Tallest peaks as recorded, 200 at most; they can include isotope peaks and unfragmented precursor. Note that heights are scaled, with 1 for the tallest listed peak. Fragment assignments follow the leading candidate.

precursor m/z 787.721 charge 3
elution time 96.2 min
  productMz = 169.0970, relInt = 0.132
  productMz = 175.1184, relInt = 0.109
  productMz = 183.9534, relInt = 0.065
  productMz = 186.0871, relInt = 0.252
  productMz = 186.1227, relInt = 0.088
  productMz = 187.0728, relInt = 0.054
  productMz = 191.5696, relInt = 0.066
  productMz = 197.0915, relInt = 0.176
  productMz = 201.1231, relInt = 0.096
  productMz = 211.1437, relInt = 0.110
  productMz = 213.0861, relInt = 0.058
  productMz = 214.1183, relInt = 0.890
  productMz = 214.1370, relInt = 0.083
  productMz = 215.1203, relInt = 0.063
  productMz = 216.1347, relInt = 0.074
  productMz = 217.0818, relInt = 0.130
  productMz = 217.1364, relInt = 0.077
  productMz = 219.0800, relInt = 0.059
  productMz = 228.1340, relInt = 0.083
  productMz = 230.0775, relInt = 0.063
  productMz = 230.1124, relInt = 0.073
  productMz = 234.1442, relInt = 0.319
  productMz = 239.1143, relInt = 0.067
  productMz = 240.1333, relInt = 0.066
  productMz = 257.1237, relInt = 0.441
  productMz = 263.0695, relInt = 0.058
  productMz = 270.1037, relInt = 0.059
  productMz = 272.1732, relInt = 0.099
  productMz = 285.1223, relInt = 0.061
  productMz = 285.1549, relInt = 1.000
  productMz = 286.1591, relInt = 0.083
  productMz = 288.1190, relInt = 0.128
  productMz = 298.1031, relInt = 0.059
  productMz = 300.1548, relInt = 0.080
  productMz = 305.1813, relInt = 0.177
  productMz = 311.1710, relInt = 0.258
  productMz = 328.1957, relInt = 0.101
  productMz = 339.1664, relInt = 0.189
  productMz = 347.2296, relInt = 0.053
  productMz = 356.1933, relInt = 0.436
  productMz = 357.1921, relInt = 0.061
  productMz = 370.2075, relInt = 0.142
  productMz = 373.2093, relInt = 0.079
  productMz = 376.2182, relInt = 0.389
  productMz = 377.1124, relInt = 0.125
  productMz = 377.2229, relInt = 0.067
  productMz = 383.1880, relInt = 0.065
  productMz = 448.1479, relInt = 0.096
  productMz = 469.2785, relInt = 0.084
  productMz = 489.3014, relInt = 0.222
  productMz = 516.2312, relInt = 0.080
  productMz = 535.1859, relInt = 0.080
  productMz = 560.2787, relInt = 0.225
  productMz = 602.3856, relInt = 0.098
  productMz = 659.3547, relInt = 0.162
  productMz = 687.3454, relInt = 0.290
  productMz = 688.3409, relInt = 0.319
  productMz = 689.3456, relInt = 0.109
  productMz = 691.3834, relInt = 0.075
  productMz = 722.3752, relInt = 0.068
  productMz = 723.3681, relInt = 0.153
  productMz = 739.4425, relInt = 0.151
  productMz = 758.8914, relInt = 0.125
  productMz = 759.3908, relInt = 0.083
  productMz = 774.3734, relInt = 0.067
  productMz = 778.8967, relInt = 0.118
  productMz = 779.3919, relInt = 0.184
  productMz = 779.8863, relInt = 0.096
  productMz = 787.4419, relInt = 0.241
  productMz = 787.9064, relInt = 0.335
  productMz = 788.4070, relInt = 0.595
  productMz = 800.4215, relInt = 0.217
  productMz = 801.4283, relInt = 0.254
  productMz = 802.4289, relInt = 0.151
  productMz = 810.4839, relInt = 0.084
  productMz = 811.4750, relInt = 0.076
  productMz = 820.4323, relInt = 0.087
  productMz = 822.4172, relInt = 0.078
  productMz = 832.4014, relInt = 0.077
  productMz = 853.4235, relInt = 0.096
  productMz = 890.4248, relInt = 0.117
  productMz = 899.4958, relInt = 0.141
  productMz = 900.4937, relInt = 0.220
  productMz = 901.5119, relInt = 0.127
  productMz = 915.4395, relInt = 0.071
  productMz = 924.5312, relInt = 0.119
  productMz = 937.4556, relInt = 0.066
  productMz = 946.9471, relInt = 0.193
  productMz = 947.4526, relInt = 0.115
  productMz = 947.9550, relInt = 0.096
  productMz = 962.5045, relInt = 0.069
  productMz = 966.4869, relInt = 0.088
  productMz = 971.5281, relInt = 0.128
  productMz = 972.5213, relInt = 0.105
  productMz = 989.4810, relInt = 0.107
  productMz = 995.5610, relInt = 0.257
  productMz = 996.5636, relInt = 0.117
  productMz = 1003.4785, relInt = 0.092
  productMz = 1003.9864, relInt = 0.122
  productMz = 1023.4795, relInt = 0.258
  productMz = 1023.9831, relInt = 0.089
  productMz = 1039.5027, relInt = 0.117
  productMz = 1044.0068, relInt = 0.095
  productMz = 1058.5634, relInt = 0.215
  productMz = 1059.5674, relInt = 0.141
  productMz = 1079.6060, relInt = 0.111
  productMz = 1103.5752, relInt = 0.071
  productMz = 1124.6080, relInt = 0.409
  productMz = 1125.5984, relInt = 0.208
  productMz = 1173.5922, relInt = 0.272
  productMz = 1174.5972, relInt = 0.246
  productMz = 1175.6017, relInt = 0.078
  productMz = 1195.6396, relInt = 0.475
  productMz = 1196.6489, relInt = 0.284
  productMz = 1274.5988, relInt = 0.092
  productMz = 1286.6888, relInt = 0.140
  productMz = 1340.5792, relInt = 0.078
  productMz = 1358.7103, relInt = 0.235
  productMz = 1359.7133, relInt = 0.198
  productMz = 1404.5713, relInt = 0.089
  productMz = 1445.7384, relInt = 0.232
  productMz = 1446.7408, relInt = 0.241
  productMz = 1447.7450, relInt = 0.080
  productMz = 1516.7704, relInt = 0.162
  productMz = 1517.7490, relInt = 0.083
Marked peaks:
234.1442,y2 +SK
305.1813,y3 +A
376.2182,y4 +A
489.3014,y5 +I
602.3856,y6 +L
739.4425,y7 +H
810.4839,y8 +A
924.5312,y9 +N
995.5610,y10 +A
1124.6080,y11 +E
1195.6396,y12 +A
1358.7103,y13 +Y
1445.7384,y14 +S
723.3681,y14²⁺
1516.7704,y15 +A
758.8914,y15²⁺
832.4014,y16²⁺ +M[Oxidation]
946.9471,y18²⁺ +ND
1003.4785,y19²⁺ +I
214.1183,b2 +VN
285.1549,b3 +A
356.1933,b4 +A
469.2785,b5 +I
216.1347,y2-H2O
197.0915,b2-NH3
339.1664,b4-NH3
186.1227,a2
328.1957,a4
186.0871,int. NA
219.0800,int. M[Oxidation]A
228.1340,int. IN
230.0775,int. ND
230.1124,int. AAS
257.1237,int. NAA
263.0695,int. DM[Oxidation]
370.2075,int. NAAI
377.1124,int. NDM[Oxidation]
448.1479,int. NDM[Oxidation]A
215.1203,b2 isotope
286.1591,b3 isotope
377.2229,y4 isotope
759.3908,y15²⁺ isotope
947.4526,y18²⁺ isotope
947.9550,y18²⁺ 2nd isotope
996.5636,y10 isotope
1003.9864,y19²⁺ isotope
1196.6489,y12 isotope
1359.7133,y13 isotope
1446.7408,y14 isotope
1447.7450,y14 2nd isotope
Peptide candidates:
1. VNAAINDM[Oxidation]ASYAEANAHLIAASK | confident, 99%
Molecular formula: C100H161N29O35S
Backbone bonds with an ion: 19 of 22
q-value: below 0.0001

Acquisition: Sample origin: Arabidopsis thaliana. The study asks which proteins are near the Arabidopsis FRIENDLY (FMT) protein during translation, using TurboID proximity labelling. Seedlings expressing Turbo-FMT or the Turbo-YFP control were labelled with biotin, with or without prior cycloheximide to block translation. Biotinylated proteins were purified and identified by LC-MS/MS. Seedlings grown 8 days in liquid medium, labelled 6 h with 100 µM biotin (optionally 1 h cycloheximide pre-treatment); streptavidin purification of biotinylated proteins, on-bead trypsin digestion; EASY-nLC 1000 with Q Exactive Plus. Sample details: material: seedlings; time: 8 days growth, 6 h biotin labelling; medium: liquid medium; extract: streptavidin-purified biotinylated proteins, on-bead trypsin digest. Cleaved with trypsin. Data acquired on Q Exactive Plus.